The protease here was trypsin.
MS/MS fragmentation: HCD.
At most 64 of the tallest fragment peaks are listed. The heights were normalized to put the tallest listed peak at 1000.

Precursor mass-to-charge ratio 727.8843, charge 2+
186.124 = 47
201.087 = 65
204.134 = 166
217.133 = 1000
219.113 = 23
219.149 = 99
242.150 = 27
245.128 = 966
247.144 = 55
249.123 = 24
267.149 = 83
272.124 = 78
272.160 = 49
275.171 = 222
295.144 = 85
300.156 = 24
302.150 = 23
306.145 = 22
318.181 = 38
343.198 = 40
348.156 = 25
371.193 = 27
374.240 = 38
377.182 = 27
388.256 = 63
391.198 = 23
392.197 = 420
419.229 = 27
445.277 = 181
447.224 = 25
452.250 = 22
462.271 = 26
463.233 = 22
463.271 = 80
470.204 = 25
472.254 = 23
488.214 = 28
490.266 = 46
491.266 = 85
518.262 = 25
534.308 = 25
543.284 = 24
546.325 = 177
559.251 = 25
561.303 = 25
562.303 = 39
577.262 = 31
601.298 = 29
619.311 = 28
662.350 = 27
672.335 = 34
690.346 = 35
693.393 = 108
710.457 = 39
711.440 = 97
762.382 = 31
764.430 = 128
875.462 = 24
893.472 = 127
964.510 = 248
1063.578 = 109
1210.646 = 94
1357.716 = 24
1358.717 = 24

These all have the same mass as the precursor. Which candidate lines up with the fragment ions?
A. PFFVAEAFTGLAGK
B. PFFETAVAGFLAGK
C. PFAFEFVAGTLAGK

Final answer: A, PFFVAEAFTGLAGK.

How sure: near certain, 99%
Identified fragments: 204.134 is y2, 275.171 is y3, 388.256 is y4, 445.277 is y5, 546.325 is y6, 693.393 is y7, 764.430 is y8, 893.472 is y9, 964.510 is y10, 1063.578 is y11, 1210.646 is y12, 1357.716 is y13, 245.128 is b2, 392.197 is b3, 491.266 is b4, 562.303 is b5, 762.382 is b7, 186.124 is y2-H2O, 875.462 is y9-H2O, 217.133 is a2, 463.271 is a4, 534.308 is a5, 201.087 is internal AE, 219.113 is internal AF, 219.149 is internal FV-CO, 242.150 is internal GLA, 247.144 is internal FV, 249.123 is internal FT, 267.149 is internal FF-CO, 272.124 is internal AEA, 272.160 is internal TGL, 295.144 is internal FF, 300.156 is internal VAE, 306.145 is internal FTG, 318.181 is internal FVA, 343.198 is internal TGLA, 348.156 is internal EAF, 371.193 is internal VAEA, 377.182 is internal AFTG, 419.229 is internal FTGL, 447.224 is internal FVAE, 1358.717 is y13 13C